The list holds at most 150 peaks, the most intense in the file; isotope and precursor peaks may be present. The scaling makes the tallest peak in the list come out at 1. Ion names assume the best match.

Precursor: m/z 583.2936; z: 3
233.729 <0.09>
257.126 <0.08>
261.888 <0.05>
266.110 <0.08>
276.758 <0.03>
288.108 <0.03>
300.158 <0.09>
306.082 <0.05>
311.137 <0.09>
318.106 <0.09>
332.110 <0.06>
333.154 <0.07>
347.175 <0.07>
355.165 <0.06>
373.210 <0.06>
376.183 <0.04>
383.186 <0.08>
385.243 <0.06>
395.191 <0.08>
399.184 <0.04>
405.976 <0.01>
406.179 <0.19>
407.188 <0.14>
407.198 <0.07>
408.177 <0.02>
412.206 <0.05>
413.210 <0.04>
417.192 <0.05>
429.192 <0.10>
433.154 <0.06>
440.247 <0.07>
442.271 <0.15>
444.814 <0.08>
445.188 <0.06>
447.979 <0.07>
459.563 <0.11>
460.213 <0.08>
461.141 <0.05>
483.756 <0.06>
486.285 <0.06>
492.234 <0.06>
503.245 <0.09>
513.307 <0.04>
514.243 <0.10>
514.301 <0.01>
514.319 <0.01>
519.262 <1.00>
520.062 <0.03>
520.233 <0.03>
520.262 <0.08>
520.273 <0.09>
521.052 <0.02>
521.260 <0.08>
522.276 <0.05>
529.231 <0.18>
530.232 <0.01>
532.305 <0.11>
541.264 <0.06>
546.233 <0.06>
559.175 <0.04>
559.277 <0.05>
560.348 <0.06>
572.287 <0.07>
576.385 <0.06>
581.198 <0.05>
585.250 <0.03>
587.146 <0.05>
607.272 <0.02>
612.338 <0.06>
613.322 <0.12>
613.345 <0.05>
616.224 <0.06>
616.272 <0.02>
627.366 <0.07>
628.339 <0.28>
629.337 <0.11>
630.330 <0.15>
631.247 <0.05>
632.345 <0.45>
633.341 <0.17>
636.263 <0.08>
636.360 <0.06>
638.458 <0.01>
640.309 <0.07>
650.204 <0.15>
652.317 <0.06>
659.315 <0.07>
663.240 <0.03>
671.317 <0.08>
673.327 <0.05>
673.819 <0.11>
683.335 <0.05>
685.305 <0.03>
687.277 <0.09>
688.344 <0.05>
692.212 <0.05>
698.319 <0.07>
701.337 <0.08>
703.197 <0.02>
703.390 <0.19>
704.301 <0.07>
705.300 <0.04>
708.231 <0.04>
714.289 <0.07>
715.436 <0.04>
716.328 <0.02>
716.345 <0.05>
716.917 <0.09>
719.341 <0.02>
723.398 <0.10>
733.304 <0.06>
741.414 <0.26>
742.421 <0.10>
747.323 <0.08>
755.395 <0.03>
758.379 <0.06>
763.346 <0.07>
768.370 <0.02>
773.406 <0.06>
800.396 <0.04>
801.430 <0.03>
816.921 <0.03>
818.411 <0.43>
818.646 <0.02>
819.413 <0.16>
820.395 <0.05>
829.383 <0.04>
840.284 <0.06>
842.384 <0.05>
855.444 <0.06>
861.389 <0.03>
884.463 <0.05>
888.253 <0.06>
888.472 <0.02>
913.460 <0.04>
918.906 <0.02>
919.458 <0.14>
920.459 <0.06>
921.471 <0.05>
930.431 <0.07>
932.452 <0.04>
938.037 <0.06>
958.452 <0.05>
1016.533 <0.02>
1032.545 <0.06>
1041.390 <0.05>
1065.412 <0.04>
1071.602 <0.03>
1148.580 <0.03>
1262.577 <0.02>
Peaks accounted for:
| m/z | ion |
|---|---|
| 406.179 | y3 +C(cam)AR |
| 519.262 | y4 +I |
| 632.345 | y5 +I |
| 703.390 | y6 +A |
| 818.411 | y7 +D |
| 919.458 | y8 +T |
| 1032.545 | y9 +L |
| 1262.577 | y11 +DD |
| 385.243 | b4 |
| 486.285 | b5 +T |
| 716.345 | b7 +DD |
| 800.396 | y7-H2O |
| 673.327 | y12-H2O++ |
| 673.819 | y12-NH3++ |
| 698.319 | b7-H2O |
| 688.344 | a7 |
| 445.188 | int(ITDD) |
| 520.262 | y4 13C |
| 819.413 | y7 13C |
| 920.459 | y8 13C |
Peptide call: SALITDDLTDAIIC(cam)AR (high)
Monoisotopic mass: 1746.8822 Da; Mass error: -13.3 ppm; Matched intensity: 29%; Cleavages seen: 9 of 15; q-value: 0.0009; Stretches of unproven order: S1-I4, C14-R16

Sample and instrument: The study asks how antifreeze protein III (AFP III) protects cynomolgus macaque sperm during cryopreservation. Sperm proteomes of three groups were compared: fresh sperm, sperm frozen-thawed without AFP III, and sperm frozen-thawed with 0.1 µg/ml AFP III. The enzyme used for digestion was trypsin. The measurements were made on timsTOF Pro.